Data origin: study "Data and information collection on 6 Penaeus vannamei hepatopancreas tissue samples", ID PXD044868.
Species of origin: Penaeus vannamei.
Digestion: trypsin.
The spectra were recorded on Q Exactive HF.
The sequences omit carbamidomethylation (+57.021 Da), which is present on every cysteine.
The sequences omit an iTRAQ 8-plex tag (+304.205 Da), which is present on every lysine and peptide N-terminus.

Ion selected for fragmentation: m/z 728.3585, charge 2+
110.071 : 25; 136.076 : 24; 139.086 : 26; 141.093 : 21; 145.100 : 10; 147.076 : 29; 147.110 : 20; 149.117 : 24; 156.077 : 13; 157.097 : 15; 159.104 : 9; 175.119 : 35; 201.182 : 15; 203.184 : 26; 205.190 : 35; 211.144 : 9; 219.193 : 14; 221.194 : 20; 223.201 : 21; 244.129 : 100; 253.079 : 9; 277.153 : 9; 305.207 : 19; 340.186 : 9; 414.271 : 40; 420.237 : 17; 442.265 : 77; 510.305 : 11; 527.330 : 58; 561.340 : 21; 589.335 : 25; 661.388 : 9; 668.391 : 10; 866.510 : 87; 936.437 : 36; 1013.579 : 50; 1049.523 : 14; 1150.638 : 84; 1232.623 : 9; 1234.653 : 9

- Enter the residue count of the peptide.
  It contains 10 residues.

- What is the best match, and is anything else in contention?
  DLGACDIYPQ
Confidence in the match: 0.99
Other contenders: nothing close

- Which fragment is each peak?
  244.129 is y2; 936.437 is b6; 147.076 is y1; 136.076 is imm Y; 420.237 is b1; 1049.523 is b7; 661.388 is b4

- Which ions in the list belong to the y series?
  y1 and y2.

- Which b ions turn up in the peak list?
  b1, b4, b6 and b7.